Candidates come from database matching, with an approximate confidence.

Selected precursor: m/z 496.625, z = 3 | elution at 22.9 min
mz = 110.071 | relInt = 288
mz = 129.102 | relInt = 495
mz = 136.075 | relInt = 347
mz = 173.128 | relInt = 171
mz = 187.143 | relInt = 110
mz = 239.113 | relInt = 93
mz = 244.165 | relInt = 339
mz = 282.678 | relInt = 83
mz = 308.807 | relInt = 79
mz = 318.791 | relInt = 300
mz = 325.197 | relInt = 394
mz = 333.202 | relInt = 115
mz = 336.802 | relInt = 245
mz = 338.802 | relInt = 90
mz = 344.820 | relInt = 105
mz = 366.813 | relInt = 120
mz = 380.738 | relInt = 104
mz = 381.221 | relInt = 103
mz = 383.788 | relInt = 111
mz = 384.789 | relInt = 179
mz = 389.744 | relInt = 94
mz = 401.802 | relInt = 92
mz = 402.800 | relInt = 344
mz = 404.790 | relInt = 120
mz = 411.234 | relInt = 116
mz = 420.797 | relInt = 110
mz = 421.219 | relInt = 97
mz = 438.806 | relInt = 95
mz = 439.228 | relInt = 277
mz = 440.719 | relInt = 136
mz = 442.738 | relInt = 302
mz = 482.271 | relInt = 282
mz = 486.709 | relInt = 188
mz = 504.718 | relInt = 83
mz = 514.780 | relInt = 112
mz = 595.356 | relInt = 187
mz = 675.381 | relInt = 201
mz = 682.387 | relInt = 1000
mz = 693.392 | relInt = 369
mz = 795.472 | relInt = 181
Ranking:
  KKATYTISITHPK (confidence 0.99)
PTMs: none | Theoretical neutral mass: 1486.8508 Da | Backbone bonds with an ion: 7 of 12 | Source protein: Glutamyl aminopeptidase (ENPEP, Q07075) | Residues: 239-251 | Residues whose order the peaks leave open: A3-T6, P12-K13
Annotation: 110.071 -> imm. H; 129.102 -> b2++; 136.075 -> imm. Y; 239.113 -> internal-TH; 244.165 -> y2+; 381.221 -> y3+; 439.228 -> internal-SITH; 482.271 -> y4+; 595.356 -> y5+; 675.381 -> b6-H2O+; 682.387 -> y6+; 693.392 -> b6+; 795.472 -> y7+

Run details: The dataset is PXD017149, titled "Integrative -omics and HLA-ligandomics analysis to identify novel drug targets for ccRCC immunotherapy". The sample derives from Homo sapiens. The analysis was done without digesting the sample with a protease. Data were collected with HCD fragmentation on LTQ Orbitrap.